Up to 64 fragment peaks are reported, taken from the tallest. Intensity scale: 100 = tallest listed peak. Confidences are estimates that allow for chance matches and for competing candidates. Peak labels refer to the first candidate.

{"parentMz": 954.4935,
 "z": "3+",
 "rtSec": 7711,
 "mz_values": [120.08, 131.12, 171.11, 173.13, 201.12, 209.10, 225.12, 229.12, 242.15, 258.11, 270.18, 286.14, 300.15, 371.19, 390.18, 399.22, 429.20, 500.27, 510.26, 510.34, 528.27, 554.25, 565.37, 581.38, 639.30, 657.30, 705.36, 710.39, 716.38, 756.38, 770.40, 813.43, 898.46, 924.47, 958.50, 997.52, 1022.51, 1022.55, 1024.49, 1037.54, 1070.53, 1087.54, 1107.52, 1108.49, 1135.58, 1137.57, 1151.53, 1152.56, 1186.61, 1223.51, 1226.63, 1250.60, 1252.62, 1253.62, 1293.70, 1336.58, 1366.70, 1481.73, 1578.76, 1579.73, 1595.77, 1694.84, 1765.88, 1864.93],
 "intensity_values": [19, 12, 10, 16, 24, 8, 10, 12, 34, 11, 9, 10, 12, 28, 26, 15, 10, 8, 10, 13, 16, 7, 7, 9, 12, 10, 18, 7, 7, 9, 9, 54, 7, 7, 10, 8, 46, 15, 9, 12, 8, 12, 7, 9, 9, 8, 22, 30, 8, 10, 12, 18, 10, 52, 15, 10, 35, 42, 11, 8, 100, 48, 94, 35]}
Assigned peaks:
| m/z | ion |
|---|---|
| 510.34 | y4 |
| 581.38 | y5 +A |
| 1037.54 | y9 |
| 1152.56 | y10 +D |
| 1253.62 | y11 +T |
| 1366.70 | y12 +L |
| 1481.73 | y13 +D |
| 1595.77 | y14 +N |
| 1694.84 | y15 +V |
| 1765.88 | y16 +A |
| 1864.93 | y17 +V |
| 242.15 | b2 +IQ |
| 371.19 | b3 +E |
| 898.46 | b8 |
| 997.52 | b9 +V |
| 1578.76 | y14-NH3 |
| 924.47 | y17-NH3 2+ |
| 225.12 | b2-NH3 |
| 639.30 | b6-NH3 |
| 171.11 | GL internal |
| 201.12 | EV-CO internal |
| 209.10 | AH internal |
| 229.12 | EV internal |
| 258.11 | QE internal |
| 270.18 | VVA internal |
| 286.14 | VEG internal |
| 300.15 | EGL internal |
| 399.22 | VEGL internal |
| 429.20 | EGLE internal |
Likeliest peptide: IQEVEGLEVVAVNDLTDDD[Dehydrated]MLAHLLK
Assignment confidence: 0.40
Other contenders: IQEVEGLEVVAVNDLTDD[Dehydrated]DMLAHLLK 0.40; another sequence or form 0.20
Measured neutral mass: 2860.459 Da

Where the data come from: Taxon: Staphylococcus aureus. Cleaved with trypsin. What were the spectra measured on? Orbitrap Fusion Lumos.